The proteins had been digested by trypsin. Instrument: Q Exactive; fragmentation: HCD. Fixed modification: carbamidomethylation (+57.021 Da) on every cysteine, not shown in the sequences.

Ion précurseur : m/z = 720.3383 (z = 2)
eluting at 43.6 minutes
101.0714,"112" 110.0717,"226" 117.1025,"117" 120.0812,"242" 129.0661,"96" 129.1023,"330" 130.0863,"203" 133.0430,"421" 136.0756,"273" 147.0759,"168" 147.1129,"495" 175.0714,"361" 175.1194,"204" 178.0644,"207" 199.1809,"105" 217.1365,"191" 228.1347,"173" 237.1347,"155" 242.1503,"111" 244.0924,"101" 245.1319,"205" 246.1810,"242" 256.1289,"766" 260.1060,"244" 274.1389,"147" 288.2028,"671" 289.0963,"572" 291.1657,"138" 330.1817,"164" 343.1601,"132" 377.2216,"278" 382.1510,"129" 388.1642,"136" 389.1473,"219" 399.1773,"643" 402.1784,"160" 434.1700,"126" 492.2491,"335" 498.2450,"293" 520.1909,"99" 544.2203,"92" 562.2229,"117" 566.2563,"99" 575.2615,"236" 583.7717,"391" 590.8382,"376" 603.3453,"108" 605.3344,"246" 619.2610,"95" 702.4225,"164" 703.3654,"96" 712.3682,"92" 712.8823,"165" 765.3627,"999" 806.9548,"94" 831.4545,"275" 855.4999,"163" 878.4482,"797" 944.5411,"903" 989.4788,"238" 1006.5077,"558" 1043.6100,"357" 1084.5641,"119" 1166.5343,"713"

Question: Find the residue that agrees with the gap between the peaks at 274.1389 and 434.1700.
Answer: Gap 160.0311: cysteine (C) with carbamidomethylation, residue mass 160.0306.

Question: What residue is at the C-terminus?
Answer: Lysine, K.

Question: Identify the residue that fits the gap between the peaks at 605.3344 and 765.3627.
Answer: Observed difference: 160.0283. Matching residue: cysteine (C) with carbamidomethylation. Residue mass: 160.0306.

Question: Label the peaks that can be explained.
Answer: y6 = 765.3627, y7 = 878.4482, b3-18 = 256.1289, y9 = 1166.5343, internal-CQ = 289.0963, y8 = 1006.5077, y1 = 147.1129, Imm-C(cam) = 133.0430, y9^2 = 583.7717, b2 = 175.0714, y4 = 492.2491, y1-18 = 129.1023, y3 = 377.2216, y5 = 605.3344, internal-VC = 260.1060, y2 = 246.1810, y8-17 = 989.4788, y9-17^2 = 575.2615, internal-CLD = 389.1473, y1-17 = 130.0863, a2 = 147.0759, internal-CQI = 402.1784, b3 = 274.1389, internal-VCQ = 388.1642, b4 = 434.1700, b5 = 562.2229, Imm-Q = 101.0714, internal-QI = 242.1503, internal-CLDM = 520.1909, b5-18 = 544.2203

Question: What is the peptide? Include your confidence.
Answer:
1. SSVCQICLDMVK (prob. 0.99)

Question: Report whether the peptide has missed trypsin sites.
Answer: None were missed.

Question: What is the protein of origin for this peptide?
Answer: Pulmonary surfactant-associated protein B (PSYICH_LOCUS5570, A0A9P0CT77), residues 77 to 88.

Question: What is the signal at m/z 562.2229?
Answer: Peak at m/z 562.2229, assigned b5: the first 5 residues (SSVCQ), charge 1+.